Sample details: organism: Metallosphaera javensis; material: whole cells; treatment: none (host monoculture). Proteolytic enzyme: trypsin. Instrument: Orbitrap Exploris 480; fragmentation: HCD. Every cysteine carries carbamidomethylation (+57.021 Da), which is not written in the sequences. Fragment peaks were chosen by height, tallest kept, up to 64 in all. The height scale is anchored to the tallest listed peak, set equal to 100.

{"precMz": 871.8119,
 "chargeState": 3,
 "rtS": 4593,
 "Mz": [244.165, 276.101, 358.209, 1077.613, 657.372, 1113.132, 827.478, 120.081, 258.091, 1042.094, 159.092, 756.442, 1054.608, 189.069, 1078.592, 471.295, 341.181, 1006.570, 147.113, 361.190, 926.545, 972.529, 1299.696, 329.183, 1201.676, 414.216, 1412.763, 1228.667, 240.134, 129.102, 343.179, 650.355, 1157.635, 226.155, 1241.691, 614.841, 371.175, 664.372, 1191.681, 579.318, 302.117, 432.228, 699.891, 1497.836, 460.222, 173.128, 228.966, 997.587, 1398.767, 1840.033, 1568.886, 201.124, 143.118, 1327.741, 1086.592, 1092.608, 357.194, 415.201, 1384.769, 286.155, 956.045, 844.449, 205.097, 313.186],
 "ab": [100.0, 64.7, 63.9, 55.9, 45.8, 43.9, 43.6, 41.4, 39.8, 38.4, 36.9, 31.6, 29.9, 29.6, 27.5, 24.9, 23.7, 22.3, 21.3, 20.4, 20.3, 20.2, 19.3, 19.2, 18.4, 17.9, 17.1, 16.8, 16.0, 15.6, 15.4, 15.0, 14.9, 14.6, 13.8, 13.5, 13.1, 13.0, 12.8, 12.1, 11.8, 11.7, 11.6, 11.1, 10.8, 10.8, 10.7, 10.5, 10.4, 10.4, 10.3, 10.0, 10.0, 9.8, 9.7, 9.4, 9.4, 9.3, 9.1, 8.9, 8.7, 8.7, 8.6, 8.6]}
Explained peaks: -
Interpretation: no reliable match
Precursor neutral mass: 2612.414 Da